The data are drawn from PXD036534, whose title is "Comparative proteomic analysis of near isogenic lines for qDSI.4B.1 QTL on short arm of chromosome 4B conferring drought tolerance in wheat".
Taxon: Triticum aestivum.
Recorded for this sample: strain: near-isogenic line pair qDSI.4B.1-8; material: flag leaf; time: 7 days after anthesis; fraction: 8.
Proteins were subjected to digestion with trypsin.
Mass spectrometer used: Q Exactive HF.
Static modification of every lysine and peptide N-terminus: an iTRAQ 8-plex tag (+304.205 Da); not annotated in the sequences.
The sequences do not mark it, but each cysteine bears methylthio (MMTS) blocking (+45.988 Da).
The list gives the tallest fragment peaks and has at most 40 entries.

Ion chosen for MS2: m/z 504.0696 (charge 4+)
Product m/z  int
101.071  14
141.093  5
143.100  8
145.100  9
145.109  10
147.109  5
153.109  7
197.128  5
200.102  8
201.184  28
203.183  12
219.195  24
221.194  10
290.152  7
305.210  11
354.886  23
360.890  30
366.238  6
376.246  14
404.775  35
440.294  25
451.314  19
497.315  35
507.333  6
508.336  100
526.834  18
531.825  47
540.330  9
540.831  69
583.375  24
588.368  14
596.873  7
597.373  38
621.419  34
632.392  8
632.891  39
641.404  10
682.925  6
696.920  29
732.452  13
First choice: AKANSLAQLGK (99%)
PTMs: only the fixed ones
Formula: C68[13C]21H157N24[15N]3O24
Precursor error: -0.9 ppm
Share of listed intensity explained: 66%
Peak labels:
101.071: imm(Q)
200.102: internal-AQ
305.210: cleaved tag
376.246: b1+
404.775: b2++
440.294: b3++
451.314: y1+
497.315: b4++
508.336: y2+
531.825: b5-H2O++
540.831: b5++
588.368: b6-H2O++
597.373: b6++
621.419: y3+
632.891: b7++
696.920: b8++
732.452: y4-NH3+